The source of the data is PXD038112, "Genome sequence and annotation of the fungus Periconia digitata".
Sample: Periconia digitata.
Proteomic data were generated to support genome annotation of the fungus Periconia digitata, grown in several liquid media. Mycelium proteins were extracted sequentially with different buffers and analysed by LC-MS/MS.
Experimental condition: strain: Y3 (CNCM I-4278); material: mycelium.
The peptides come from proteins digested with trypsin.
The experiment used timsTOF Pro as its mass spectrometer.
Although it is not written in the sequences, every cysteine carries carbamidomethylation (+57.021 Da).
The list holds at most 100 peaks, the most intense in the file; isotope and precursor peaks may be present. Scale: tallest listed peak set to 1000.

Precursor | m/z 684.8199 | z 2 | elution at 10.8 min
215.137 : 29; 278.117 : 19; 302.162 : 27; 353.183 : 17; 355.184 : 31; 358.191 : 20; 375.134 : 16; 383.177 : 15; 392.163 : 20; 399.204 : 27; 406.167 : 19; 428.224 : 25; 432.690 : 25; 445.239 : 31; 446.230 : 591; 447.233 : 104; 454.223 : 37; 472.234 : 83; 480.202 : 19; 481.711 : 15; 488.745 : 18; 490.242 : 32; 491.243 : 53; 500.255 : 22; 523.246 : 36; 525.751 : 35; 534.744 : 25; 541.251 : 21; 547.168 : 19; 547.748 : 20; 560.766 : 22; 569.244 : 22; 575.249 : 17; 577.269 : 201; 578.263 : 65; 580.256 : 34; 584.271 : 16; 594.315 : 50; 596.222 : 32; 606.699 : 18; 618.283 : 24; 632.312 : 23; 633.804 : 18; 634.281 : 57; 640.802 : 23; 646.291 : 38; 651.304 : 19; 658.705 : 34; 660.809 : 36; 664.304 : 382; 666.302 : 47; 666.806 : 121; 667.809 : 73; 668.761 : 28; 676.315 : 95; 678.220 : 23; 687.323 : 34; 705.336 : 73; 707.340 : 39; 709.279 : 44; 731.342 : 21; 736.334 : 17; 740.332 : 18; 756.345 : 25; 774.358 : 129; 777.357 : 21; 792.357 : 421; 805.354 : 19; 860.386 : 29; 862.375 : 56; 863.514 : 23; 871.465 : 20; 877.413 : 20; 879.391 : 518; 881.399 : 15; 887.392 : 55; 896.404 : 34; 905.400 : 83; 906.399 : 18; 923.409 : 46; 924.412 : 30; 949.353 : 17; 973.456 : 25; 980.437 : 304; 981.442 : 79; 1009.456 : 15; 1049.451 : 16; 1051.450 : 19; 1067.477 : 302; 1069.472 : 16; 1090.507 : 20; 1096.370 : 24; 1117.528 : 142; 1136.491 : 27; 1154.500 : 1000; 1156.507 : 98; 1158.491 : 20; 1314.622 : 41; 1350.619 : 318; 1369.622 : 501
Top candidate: TLSSTSQSMPSSR [0.99]
Mass error: -7.2 ppm
Cleavages seen: 8 of 12
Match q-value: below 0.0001
Protein: Nuclear pore complex protein Nup85 (PDIGIT_LOCUS12805, A0A9W4UR69)
Location: 260-272
Organism: Periconia digitata
Observed mass: 1367.625 Da
Order not shown by the fragments: T1-L2, P10-R13
Ion assignments:
b2+	215.137
y4-H2O+	428.224
y4+	446.230
y4+ iso1	447.233
b5-H2O+	472.234
y9-H2O++	481.711
b5+	490.242
y11-NH3++	569.244
y5+	577.269
y6-H2O+	646.291
y6+	664.304
precursor-NH3++	676.315
b7-H2O+	687.323
b7+	705.336
b8-H2O+	774.358
y7+	792.357
y8-NH3+	862.375
y8+	879.391
b9-H2O+	905.400
b9-H2O+ iso1	906.399
b9+	923.409
b9+ iso1	924.412
y9+	980.437
y9+ iso1	981.442
y10-H2O+	1049.451
y10+	1067.477
y11-H2O+	1136.491
y11+	1154.500